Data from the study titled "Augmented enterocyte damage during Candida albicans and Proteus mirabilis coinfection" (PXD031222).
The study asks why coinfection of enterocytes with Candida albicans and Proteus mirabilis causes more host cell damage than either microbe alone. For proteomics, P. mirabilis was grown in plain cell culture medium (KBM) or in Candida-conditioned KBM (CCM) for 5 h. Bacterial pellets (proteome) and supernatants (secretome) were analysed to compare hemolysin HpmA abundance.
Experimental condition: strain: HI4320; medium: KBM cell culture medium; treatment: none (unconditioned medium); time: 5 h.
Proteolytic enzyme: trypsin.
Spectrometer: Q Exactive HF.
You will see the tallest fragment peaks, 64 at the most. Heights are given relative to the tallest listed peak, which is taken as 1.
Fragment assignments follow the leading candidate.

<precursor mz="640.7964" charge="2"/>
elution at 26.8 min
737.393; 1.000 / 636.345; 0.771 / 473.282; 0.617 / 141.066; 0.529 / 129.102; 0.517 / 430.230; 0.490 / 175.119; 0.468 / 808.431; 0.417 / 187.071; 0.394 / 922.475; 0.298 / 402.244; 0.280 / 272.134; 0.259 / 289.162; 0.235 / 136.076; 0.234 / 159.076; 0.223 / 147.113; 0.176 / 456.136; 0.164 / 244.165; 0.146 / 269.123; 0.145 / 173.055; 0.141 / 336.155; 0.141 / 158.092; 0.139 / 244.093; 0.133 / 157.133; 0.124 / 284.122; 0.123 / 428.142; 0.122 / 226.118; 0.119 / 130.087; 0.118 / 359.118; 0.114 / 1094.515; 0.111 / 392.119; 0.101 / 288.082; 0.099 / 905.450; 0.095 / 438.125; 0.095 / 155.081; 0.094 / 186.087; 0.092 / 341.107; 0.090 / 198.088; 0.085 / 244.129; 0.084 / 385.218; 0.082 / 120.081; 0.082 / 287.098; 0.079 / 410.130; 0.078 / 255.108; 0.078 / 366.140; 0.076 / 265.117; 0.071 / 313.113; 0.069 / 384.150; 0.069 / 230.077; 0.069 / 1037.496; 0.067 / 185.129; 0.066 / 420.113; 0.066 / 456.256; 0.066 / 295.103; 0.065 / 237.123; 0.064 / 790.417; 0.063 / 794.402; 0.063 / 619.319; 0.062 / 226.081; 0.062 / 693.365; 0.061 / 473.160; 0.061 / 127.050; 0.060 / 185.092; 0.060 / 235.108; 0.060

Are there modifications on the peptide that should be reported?
No, nothing to report.

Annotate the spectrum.
- 136.076: Imm-Y
- 157.133: AL-CO internal
- 158.092: y1-NH3
- 159.076: a2
- 173.055: DG internal
- 175.119: y1
- 185.129: AL internal
- 186.087: NA internal
- 187.071: b2
- 226.081: b3-H2O
- 230.077: DN internal
- 235.108: YA internal
- 237.123: TY-CO internal
- 244.093: b3
- 265.117: TY internal
- 272.134: y2-NH3
- 287.098: GDN internal
- 288.082: DGD internal
- 289.162: y2
- 336.155: ATY internal
- 341.107: b4-H2O
- 359.118: b4
- 385.218: y3-NH3
- 402.244: y3
- 456.136: b5-NH3
- 456.256: y4-NH3
- 473.160: b5
- 473.282: y4
- 619.319: y5-NH3
- 636.345: y5
- 737.393: y6
- 790.417: y7-H2O
- 808.431: y7
- 905.450: y8-NH3
- 922.475: y8
- 1037.496: y9
- 1094.515: y10

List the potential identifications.
ADGDNATYALNR
How sure: near certain